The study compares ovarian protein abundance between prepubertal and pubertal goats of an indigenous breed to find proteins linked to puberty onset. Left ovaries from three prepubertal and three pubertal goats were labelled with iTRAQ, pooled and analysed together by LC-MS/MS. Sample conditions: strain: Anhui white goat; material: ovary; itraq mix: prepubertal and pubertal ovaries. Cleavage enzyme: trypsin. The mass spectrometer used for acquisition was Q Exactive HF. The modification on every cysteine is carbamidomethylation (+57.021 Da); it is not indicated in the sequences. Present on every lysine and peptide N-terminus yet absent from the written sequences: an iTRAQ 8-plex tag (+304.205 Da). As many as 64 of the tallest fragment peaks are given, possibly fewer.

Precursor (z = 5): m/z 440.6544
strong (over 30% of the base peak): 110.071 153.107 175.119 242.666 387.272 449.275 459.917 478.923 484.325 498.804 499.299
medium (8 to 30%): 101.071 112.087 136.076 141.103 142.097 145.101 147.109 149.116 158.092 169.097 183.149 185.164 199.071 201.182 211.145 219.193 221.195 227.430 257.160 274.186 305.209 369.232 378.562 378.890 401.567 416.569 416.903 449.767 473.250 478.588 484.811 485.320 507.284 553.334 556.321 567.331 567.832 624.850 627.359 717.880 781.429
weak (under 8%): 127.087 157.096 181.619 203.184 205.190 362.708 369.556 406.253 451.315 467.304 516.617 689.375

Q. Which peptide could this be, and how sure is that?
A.
  CKVHN[Deamidated]EGLPAPIVR 0.90

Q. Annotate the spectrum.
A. 110.07 = imm. H, 112.09 = imm. R-NH3, 141.10 = int(PA-CO), 158.09 = y1-NH3, 169.10 = int(PA), 175.12 = y1, 183.15 = int(LP-CO), 211.15 = int(LP), 242.67 = y4++, 257.16 = y2-NH3, 274.19 = y2, 305.21 = whole tag, 378.56 = b4+++, 387.27 = y3, 416.90 = b5+++, 449.28 = b2++, 459.92 = b6+++, 467.30 = y4-NH3, 478.92 = b7+++, 484.33 = y4, 498.80 = b3++, 516.62 = b8+++, 567.33 = b4++, 624.85 = b5++, 689.38 = b6++, 717.88 = b7++

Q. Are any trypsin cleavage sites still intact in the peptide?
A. The number of missed sites is 1: after K2.

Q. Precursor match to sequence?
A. Calculated m/z: 440.6564; error: -4.5 ppm.